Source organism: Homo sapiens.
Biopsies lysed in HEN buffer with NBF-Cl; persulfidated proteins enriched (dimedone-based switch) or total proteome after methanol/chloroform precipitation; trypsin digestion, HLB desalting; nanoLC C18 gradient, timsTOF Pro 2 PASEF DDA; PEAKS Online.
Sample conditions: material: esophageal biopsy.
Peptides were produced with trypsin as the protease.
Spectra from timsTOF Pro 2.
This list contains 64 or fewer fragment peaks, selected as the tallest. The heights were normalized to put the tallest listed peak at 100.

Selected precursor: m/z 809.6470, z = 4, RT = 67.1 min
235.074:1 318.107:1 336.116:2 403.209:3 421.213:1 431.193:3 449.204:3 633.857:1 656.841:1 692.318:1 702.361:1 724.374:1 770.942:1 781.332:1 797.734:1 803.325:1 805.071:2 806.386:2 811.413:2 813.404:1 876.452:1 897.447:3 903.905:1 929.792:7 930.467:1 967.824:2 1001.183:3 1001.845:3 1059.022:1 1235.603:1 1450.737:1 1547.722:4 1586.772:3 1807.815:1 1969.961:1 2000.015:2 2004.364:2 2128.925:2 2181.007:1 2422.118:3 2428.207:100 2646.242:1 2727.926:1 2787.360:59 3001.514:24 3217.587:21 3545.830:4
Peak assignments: 235.074 = b2; 318.107 = b3-H2O; 336.116 = b3; 421.213 = a4; 431.193 = b4-H2O; 449.204 = b4; 656.841 = b12-H2O^2; 897.447 = y25^3; 903.905 = y17^2; 929.792 = y26^3; 1001.183 = y28^3; 1450.737 = y27^2; 1547.722 = y14; 2787.360 = y26; 3001.514 = y28
Best candidate: SM[+15.9949]TLPSYRPAPLVSGDLRENM[+15.9949]APANSEATK
Estimated confidence: 0.60
Other candidates: anything else (0.40)
Precursor neutral mass: 3234.559 Da